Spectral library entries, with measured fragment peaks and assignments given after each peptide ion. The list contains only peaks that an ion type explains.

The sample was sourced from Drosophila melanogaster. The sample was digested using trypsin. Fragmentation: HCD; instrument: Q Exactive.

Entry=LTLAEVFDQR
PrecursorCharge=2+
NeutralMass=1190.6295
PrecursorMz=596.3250
m/z  Abund [%]  Ion
101.07  18  Imm-Q
102.06  19  Imm-E
120.08  100  Imm-F
175.12  34  y1
187.14  46  a2
197.13  37  b2-H2O
215.14  44  b2
303.18  63  y2
310.21  16  b3-H2O
565.27  16  y4
664.34  22  y5
793.38  30  y6
864.42  43  y7
977.50  22  y8
Est. probability: 0.99

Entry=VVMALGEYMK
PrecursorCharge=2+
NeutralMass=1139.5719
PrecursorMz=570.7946
m/z  Abund [%]  Ion
102.06  7  Imm-E
104.05  17  Imm-M
129.10  19  y1-H2O
130.09  8  y1-NH3
136.08  22  Imm-Y
147.11  16  y1
157.13  2  internal AL-CO
159.08  3  internal GE-CO
171.15  100  a2
175.09  10  internal MA-CO
185.13  3  internal AL
187.07  4  internal GE
199.14  50  b2
203.08  11  internal MA
203.12  5  internal VM-CO
231.12  4  internal VM
278.15  12  y2
300.16  7  internal LGE
302.15  5  internal VMA
316.17  4  internal MAL
330.18  6  b3
350.13  13  internal GEY
371.19  4  internal ALGE
401.22  3  b4
441.22  20  y3
463.22  3  internal LGEY
627.28  26  y5
740.36  23  y6
811.40  27  y7
942.44  39  y8
1041.51  4  y9
Est. probability: 0.99

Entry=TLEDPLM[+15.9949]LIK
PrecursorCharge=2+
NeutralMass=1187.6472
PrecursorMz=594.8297
m/z  Abund [%]  Ion
102.06  8  Imm-E
129.10  14  y1-H2O
130.09  6  y1-NH3
147.11  10  y1
187.14  100  a2
215.14  25  b2
358.18  5  internal PLM[+15.9949]
365.73  4  y6++
373.28  4  y3
471.26  5  internal PLM[+15.9949]L
666.45  14  y6-CH4SO
730.45  19  y6
781.48  4  y7-CH4SO
845.48  6  y7
910.52  9  y8-CH4SO
974.53  9  y8
Est. probability: 0.99